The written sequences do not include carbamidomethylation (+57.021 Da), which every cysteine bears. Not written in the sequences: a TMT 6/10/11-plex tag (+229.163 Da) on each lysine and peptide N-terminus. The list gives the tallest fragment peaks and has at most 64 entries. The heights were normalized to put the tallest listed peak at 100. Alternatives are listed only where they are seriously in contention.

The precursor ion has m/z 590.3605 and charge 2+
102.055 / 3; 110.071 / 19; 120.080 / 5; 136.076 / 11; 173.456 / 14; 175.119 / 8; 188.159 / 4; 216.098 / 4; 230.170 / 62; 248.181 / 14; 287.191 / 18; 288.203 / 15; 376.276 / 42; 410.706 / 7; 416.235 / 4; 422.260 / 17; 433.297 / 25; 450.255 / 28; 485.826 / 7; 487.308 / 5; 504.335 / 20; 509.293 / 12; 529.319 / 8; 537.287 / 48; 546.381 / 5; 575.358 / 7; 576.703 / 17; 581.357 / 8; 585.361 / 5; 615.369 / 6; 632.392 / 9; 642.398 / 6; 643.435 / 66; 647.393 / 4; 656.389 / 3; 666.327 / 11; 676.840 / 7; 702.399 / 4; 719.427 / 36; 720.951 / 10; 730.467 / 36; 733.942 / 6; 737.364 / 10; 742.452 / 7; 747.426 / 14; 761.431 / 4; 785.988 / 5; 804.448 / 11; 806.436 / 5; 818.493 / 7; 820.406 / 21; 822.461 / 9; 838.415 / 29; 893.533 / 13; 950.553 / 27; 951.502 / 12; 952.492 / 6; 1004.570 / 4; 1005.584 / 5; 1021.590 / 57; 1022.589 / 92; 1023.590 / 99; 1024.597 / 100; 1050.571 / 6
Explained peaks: {"376.28": "y1+ +K", "433.30": "y2+ +G", "546.38": "y3+ +L", "643.44": "y4+ +P", "730.47": "y5+ +S", "893.53": "y6+ +Y", "287.19": "b1+ +G", "450.26": "b2+ +Y", "537.29": "b3+ +S", "747.43": "b5+ +PL", "804.45": "b6+ +G", "422.26": "a2+", "509.29": "a3+", "581.36": "prec-H2O++", "136.08": "imm. Y", "230.17": "intact tag"}
Interpretation: GYSPLGK
ID confidence: 99%
Molecular formula: C49[13C]8H92N10[15N]2O14
Monoisotopic mass: 1178.7065 Da
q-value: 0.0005
Protein match: Insulin-like peptide INSL6 (INSL6, Q9Y581)
Species: Homo sapiens
Observed mass: 1178.706 Da
Stretches of unproven order: none
Another precursor seems to contribute: YSGEATLVSQQK [z=3] - y2+ 504.34, y3+ 632.39, b4+ 666.33, y4+ 719.43, b5+ 737.36, y5+ 818.49, b6+ 838.42, b7+ 951.50, b8+ 1050.57

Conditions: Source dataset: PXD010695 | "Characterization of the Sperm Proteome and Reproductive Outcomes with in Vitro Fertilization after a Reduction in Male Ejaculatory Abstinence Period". Sample origin: Homo sapiens. Conditions of this sample: material: sperm from semen; clinical group: normal. The digest was prepared with trypsin. Spectra from Orbitrap Fusion, fragmentation method HCD.